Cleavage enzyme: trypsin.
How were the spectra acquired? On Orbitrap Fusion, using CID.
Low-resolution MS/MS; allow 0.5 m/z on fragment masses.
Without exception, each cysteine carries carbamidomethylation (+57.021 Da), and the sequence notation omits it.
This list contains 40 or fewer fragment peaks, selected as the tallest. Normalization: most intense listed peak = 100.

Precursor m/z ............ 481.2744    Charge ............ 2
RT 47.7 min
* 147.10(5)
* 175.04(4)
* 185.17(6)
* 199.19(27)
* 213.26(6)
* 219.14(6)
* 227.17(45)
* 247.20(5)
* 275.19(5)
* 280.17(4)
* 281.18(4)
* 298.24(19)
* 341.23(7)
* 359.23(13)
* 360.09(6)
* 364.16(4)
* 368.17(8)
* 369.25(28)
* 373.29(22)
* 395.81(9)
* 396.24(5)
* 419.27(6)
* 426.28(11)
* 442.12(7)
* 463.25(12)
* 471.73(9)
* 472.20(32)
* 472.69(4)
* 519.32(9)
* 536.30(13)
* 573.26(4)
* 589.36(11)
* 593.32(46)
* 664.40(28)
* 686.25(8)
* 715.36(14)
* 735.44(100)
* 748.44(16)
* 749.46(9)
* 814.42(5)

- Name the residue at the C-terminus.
  That is arginine (R).

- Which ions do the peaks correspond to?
  175.04 (y1) | 373.29 (y3) | 536.30 (y4) | 593.32 (y5) | 664.40 (y6) | 735.44 (y7) | 368.17 (y7^2) | 227.17 (b2) | 298.24 (b3) | 369.25 (b4) | 426.28 (b5) | 589.36 (b6) | 519.32 (y4-NH3) | 359.23 (y7-H2O^2) | 280.17 (b3-H2O) | 281.18 (b3-NH3) | 199.19 (a2) | 341.23 (a4) | 472.20 (p-H2O^2)

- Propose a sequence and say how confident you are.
  LLAAGYPTR
Confidence in the match: confident, 99%